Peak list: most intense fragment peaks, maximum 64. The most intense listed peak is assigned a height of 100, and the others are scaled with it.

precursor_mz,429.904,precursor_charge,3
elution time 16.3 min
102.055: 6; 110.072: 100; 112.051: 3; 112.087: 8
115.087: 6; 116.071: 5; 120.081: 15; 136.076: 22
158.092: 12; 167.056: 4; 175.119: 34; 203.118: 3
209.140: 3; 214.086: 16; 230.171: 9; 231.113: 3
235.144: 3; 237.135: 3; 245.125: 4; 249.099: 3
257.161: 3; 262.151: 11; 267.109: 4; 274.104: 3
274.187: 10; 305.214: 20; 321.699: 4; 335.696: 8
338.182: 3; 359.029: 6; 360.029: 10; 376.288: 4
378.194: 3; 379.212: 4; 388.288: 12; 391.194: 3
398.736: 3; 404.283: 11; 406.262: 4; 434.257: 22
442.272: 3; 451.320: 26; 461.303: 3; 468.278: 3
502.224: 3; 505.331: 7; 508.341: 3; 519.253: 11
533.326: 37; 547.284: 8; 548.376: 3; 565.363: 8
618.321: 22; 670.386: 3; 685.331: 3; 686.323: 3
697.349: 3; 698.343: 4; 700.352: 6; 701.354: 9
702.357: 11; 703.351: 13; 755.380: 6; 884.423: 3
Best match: (+304.21)-EVHASGEVR (confidence 99%)
Modified residues: a TMTpro tag on the N-terminus
Molecular formula: C48[13C]7H91N15[15N]2O18
Theoretical neutral mass: 1286.6904 Da
Matched intensity: 53%
Bond coverage: 6 of 8
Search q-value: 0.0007
Neutral mass: 1286.690 Da
Assignments: Imm-H at 110.072; b2+ at 533.326; y1+ at 175.119; y6+ at 618.321; b1+ at 434.257; tag ion at 305.214; y1-NH3+ at 158.092; y2+ at 274.187; Imm-R-NH3 at 112.087; b3++ at 335.696; y5+ at 547.284; a2+ at 505.331; y7+ at 755.380; Imm-E at 102.055; a1+ at 406.262; y2-NH3+ at 257.161; y7++ at 378.194; int. SGE at 274.104; b3+ at 670.386; int. VH-CO at 209.140; int. VH at 237.135

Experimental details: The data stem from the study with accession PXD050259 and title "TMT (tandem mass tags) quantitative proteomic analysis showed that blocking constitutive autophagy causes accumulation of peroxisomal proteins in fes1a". The biological material was derived from Arabidopsis thaliana. Sample conditions: material: seedlings; medium: MS solid medium. The sample was digested using trypsin. The fragmentation method was HCD, and the measurements were made on Q Exactive HF.